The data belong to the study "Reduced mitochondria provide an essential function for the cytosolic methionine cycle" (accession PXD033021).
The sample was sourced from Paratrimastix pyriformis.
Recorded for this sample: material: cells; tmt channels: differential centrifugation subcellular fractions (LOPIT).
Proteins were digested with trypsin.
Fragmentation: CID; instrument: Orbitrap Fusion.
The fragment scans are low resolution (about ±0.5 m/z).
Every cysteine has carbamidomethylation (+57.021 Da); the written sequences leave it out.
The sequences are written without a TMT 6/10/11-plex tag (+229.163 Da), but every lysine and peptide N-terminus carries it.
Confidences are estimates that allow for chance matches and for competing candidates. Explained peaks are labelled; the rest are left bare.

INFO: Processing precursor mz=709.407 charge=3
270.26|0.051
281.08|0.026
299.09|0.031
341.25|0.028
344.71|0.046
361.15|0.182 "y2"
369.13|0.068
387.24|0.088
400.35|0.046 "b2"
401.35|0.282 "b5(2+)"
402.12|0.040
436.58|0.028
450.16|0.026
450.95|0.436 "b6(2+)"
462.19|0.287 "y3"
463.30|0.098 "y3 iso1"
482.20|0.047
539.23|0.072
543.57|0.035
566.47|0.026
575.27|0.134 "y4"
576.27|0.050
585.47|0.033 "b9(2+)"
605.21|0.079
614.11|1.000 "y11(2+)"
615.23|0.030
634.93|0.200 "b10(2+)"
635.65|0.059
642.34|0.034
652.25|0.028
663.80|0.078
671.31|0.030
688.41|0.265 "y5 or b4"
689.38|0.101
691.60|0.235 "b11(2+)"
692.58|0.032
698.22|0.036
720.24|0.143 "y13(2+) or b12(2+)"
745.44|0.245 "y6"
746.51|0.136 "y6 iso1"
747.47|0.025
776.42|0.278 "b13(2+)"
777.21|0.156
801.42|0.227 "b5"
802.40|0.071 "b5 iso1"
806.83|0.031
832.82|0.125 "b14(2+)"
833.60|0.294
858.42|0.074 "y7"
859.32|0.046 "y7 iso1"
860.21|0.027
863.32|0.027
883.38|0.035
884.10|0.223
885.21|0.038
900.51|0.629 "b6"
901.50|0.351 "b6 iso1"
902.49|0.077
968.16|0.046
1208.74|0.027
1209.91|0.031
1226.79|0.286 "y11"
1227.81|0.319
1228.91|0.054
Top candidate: GICQIVPGDVLGILTWR
Match confidence: secure
Could also be: none in contention
Molecular formula: C94[13C]4H161N24[15N]O25S; Monoisotopic mass: 2125.1921 Da; Taxon: Paratrimastix pyriformis